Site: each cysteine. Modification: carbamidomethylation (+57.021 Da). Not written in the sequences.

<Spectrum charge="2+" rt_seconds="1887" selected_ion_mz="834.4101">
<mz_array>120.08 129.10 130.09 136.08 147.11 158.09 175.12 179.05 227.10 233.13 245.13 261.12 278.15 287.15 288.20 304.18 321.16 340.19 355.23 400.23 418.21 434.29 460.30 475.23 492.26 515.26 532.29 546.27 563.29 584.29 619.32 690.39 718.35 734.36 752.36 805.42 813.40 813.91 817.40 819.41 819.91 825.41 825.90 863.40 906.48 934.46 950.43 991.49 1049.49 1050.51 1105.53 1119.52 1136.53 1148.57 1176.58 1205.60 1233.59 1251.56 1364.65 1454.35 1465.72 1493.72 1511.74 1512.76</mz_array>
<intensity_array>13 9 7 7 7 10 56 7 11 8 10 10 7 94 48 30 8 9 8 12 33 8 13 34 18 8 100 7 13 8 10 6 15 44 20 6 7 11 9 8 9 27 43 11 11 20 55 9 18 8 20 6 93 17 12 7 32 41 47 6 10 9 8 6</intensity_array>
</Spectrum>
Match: FRIDSVSEGNAGPYR (prob. 99%)
Precursor error: -0.4 ppm; Explained intensity: 75%; Neutral mass: 1666.806 Da; Stretches of unproven order: F1-R2, P13-Y14
Identified fragments: 175.12 (y1) | 492.26 (y4) | 563.29 (y5) | 734.36 (y7) | 863.40 (y8) | 950.43 (y9) | 1049.49 (y10) | 1136.53 (y11) | 1251.56 (y12) | 1364.65 (y13) | 304.18 (b2) | 532.29 (b4) | 619.32 (b5) | 805.42 (b7) | 934.46 (b8) | 991.49 (b9) | 1105.53 (b10) | 1233.59 (b12) | 158.09 (y1-17) | 321.16 (y2-17) | 418.21 (y3-17) | 475.23 (y4-17) | 546.27 (y5-17) | 752.36 (y14-17(2+)) | 287.15 (b2-17) | 400.23 (b3-17) | 515.26 (b4-17) | 825.41 (precursor-18(2+)) | 825.90 (precursor-17(2+)) | 233.13 (int PY-28) | 261.12 (int PY) | 120.08 (imm. F) | 136.08 (imm. Y)

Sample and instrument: Species sampled: Homo sapiens. Method used for fragmentation: HCD.